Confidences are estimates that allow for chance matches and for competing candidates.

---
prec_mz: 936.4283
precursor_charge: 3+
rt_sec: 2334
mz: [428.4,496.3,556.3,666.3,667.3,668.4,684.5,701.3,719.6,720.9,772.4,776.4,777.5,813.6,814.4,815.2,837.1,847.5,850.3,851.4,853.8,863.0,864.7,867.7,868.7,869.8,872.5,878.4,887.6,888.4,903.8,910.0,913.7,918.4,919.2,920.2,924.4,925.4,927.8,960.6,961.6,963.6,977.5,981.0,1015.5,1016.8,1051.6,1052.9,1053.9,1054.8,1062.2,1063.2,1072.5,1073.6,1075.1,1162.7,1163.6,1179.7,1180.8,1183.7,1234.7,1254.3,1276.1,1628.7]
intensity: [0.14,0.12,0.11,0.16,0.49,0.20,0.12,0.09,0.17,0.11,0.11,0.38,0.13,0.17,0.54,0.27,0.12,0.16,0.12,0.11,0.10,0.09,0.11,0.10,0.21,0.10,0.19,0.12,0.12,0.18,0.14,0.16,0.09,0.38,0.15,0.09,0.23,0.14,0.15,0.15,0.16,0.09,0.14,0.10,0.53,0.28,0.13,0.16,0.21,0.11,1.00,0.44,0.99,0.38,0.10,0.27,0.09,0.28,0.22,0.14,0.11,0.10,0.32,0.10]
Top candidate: QKPQMAPPVSDPEN(deam)SQGPAAGSSDEPGK
Match probability: 0.55
Not ruled out: QKPQMAPPVSDPENSQ(deam)GPAAGSSDEPGK 0.10; QKPQ(deam)MAPPVSDPENSQGPAAGSSDEPGK 0.05; QKPQMAPPVSDPENSQGPAAGSSDEPGK via the M+1 peak 0.05; none of these 0.25
Observed mass: 2806.263 Da
Interpreted peaks for the first candidate: 666.3 is b6-H2O; 667.3 is b6-NH3; 668.4 is b6-NH3 M+1; 684.5 is b6; 701.3 is y7-H2O; 776.4 is y8; 777.5 is y8 M+1; 814.4 is y17^2+; 847.5 is y9; 868.7 is b16^2+; 872.5 is y18^2+; 878.4 is b8; 918.4 is y10; 960.6 is b9-NH3; 977.5 is b9; 981.0 is b19^2+; 1015.5 is y11; 1016.8 is b20^2+; 1062.2 is y22^2+; 1072.5 is y12; 1073.6 is y12 M+1; 1179.7 is b11; 1180.8 is b11 M+1; 1254.3 is b25^2+; 1276.1 is y26^2+; 1628.7 is y17

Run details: The biological source of the sample is Homo sapiens. Digestion enzyme: trypsin. Spectra were recorded on LTQ Orbitrap Velos using CID fragmentation. MS2 resolution: low (0.5 m/z tolerance).